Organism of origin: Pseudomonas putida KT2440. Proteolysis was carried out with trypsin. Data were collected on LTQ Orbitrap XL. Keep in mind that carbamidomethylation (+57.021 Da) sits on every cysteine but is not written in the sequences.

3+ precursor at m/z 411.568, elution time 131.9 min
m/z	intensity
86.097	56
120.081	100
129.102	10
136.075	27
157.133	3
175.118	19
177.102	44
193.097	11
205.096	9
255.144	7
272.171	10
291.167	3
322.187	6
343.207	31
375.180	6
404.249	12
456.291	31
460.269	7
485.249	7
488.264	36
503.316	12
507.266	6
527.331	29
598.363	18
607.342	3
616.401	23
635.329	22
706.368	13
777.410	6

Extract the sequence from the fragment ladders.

For precursor m/z 411.568 and charge 3+: neutral mass 1231.682 Da.

y ladder from the C-terminus, baseline water + proton = 19.018:
y1 175.118: +156.100 = R
y2 272.171: +97.053 = P
y3 343.207: +71.036 = A
y4 456.291: +113.084 = L/I
y5 527.331: +71.040 = A
y6 598.363: +71.032 = A
Taking the last y ion from MH+ leaves 634.33 = residues not identified by this step

b-ion ladder, read starting at the N-terminus, from a single proton (1.007):
b(n) 375.180: +374.173 = residues not identified by this step
b(n) 488.264: +113.084 = L/I
b(n) 635.329: +147.065 = F
b(n) 706.368: +71.039 = A
b(n) 777.410: +71.042 = A

Putting the steps together: {374.173}LFAALAPR. This is not a full sequence. I and L are not distinguished.

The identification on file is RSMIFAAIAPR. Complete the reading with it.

Gap 374.173 -> RSM (374.174)
Calculated mass 1231.686 Da; observed 1231.682 Da.

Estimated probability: 0.99
Annotated peaks: imm. L/I (86.097) | imm. F (120.081) | y_1 (175.118) | y_2-NH3 (255.144) | y_2 (272.171) | y_3 (343.207) | b_3 (375.180) | y_4 (456.291) | a_4 (460.269) | b_4 (488.264) | y_5 (527.331) | y_6 (598.363) | b_5 (635.329) | b_6 (706.368) | b_7 (777.410)
Further peaks fit a co-eluting peptide: GFLVLGSK, charge 2, m/z 410.75; its peaks: b_2 (205.096) | y_3 (291.167) | y_4 (404.249) | y_5 (503.316) | y_6 (616.401)